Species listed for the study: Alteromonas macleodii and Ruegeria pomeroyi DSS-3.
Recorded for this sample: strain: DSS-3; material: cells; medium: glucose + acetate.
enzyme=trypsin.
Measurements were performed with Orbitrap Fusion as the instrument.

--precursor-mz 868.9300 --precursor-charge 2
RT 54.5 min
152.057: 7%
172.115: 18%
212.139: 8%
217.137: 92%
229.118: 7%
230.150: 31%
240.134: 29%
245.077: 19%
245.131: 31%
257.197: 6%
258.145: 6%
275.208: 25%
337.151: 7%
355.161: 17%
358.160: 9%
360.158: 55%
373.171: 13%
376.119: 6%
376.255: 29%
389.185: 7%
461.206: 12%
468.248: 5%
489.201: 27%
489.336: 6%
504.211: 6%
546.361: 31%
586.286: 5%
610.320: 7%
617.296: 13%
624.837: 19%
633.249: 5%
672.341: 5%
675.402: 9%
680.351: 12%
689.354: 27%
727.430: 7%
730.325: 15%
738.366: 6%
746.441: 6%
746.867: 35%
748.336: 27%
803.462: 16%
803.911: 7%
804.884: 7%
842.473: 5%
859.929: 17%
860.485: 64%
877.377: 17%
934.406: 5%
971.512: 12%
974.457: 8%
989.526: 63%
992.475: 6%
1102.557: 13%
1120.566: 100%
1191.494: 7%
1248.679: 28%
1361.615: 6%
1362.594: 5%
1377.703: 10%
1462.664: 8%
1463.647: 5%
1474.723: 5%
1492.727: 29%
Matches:
1. MIDEKMEGGAEGLTKK | 99%
Chemical formula: C72H125N19O26S2; Calculated mass: 1735.8485 Da; Matched intensity: 88%; Backbone bonds with an ion: 13 of 15; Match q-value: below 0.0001; Source protein: Small ribosomal subunit protein uS2 (rpsB, Q5LRZ4); Neutral mass: 1735.845 Da
Identified fragments: 275.208: y2 +KK; 376.255: y3 +T; 489.336: y4 +L; 546.361: y5 +G; 675.402: y6 +E; 746.441: y7 +A; 803.462: y8 +G; 860.485: y9 +G; 989.526: y10 +E; 1120.566: y11 +M; 624.837: y12++ +K; 1377.703: y13 +E; 689.354: y13++; 1492.727: y14 +D; 746.867: y14++; 245.131: b2 +MI; 360.158: b3 +D; 489.201: b4 +E; 617.296: b5 +K; 748.336: b6 +M; 877.377: b7 +E; 934.406: b8 +G; 1191.494: b11 +GAE; 1361.615: b13 +GL; 1462.664: b14 +T; 257.197: y2-H2O; 842.473: y9-H2O; 971.512: y10-H2O; 1102.557: y11-H2O; 680.351: y13-H2O++; 1474.723: y14-H2O; 730.325: b6-H2O; 217.137: a2; 461.206: a4; 859.929: precursor-H2O++; 212.139: TK-H2O internal; 229.118: ID internal; 230.150: TK internal; 240.134: EK-H2O internal; 245.077: DE internal; 258.145: EK internal; 355.161: DEK-H2O internal; 358.160: IDE internal; 373.171: DEK internal; 389.185: EKM internal; 504.211: DEKM internal